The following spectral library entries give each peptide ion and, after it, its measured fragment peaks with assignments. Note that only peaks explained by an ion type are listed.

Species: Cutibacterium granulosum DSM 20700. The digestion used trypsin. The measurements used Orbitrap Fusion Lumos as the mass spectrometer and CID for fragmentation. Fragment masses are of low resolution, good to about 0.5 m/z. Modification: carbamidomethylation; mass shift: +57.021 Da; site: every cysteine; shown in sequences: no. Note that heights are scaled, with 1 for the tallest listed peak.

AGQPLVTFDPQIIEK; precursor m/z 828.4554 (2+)
{276.14, 0.045} y2
{389.27, 0.156} y3
{467.31, 0.141} b5
{538.34, 0.044} a6
{549.26, 0.067} b6-NH3
{566.40, 0.591} b6
{567.29, 0.078} b6 iso1
{649.32, 0.067} b7-H2O
{667.42, 0.180} b7
{668.40, 0.046} b7 iso1
{700.62, 0.678} y12^2
{727.49, 0.373} y6
{728.44, 0.096} y6 iso1
{796.48, 0.058} b8-H2O
{814.54, 0.127} b8
{815.45, 0.052} b8 iso1
{819.62, 0.043} p-H2O^2
{842.54, 0.326} y7
{843.50, 0.087} y7 iso1
{929.52, 0.169} b9
{989.57, 0.360} y8
{990.63, 0.108} y8 iso1
{1090.68, 1.000} y9
{1091.73, 0.391} y9 iso1
{1189.72, 0.308} y10
{1190.80, 0.137} y10 iso1
{1267.71, 0.107} b12
{1268.75, 0.055} b12 iso1
{1380.81, 0.057} b13
{1399.93, 0.264} y12
{1400.89, 0.136} y12 iso1
Probability correct: 0.99

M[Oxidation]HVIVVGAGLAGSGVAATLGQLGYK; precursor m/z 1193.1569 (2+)
{497.27, 0.158} b4
{596.37, 0.316} b5
{665.37, 0.183} y6
{695.43, 0.343} b6
{752.35, 0.166} b7
{778.53, 0.192} y7
{823.44, 0.205} b8
{879.52, 0.374} y8
{950.66, 0.296} y9
{993.61, 0.425} b10
{1021.80, 0.383} y10
{1064.68, 0.744} b11
{1065.69, 0.268} b11 iso1
{1120.62, 0.178} y11
{1177.74, 0.193} y12
{1264.73, 0.257} y13
{1321.83, 0.772} y14
{1322.75, 0.449} y14 iso1
{1364.85, 0.173} b15
{1365.89, 0.146} b15 iso1
{1392.92, 0.404} y15
{1393.79, 0.225} y15 iso1
{1435.86, 0.146} b16
{1505.97, 0.222} y16
{1506.92, 0.244} b17
{1562.98, 0.656} y17
{1563.95, 0.149} y17 iso1
{1690.99, 1.000} y19
{1692.05, 0.438} y19 iso1
{1790.12, 0.294} y20
{1791.03, 0.154} y20 iso1
{1889.08, 0.180} y21
{1890.16, 0.162} y21 iso1
Probability correct: 0.98